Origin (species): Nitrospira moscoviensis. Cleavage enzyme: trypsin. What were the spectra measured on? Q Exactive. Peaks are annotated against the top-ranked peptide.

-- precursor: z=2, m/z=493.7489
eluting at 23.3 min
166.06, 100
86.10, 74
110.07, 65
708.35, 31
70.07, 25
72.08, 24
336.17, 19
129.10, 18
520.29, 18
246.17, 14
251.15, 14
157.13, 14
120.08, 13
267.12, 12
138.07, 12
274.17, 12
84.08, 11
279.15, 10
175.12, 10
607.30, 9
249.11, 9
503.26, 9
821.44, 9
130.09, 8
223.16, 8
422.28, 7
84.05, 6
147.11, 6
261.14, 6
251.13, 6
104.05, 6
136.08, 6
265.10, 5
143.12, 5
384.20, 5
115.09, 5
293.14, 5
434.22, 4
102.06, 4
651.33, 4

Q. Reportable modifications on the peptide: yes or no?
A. Yes, modified as follows: formylation on the N-terminus.

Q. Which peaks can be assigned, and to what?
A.
70.07 P immonium
86.10 L/I immonium
102.06 y1-H2O
104.05 M immonium
110.07 H immonium
120.08 F immonium
138.07 a1
166.06 b1
251.15 a2
261.14 b2-H2O
279.15 b2
336.17 b3
434.22 b7++
503.26 y4-NH3
520.29 y4
651.33 y5
708.35 y6
821.44 y7

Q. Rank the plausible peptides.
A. [+27.9949]-HLGMPFRT (confidence 0.90)

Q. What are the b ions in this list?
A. b1, b2, b3 and b7.